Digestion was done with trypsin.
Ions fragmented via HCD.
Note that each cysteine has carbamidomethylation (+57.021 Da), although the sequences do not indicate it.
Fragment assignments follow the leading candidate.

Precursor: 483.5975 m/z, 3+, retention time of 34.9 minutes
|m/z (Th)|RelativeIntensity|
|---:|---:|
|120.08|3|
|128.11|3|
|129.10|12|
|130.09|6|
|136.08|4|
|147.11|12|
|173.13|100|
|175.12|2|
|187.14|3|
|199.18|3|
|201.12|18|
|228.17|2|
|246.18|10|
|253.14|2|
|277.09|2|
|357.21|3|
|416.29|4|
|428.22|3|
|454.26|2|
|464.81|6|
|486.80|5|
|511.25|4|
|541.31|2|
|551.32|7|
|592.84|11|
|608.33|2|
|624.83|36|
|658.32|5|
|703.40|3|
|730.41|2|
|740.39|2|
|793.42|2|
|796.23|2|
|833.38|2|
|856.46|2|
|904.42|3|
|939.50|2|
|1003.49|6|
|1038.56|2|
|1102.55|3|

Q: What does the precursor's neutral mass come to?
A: The expression (m/z − 1.00728) × 3 evaluates to 1447.771 Da.

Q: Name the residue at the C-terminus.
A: K, that is, lysine.

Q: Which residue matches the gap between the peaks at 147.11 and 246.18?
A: The distance between the peaks is 99.07, which fits the residue mass of valine (V), 99.07.

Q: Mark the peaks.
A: y1-H2O at 129.10 | y1-NH3 at 130.09 | y1 at 147.11 | y3++ at 173.13 | b2 at 201.12 | y2-H2O at 228.17 | y2 at 246.18 | internal M(ox)E at 277.09 | y4 at 416.29 | y9++ at 486.80 | y10++ at 551.32 | y11-CH4SO++ at 592.84 | y11++ at 624.83 | y7 at 703.40

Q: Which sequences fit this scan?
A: SLM(ox)ELRGTEAVVK
Est. probability: 99%

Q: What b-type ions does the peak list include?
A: b2.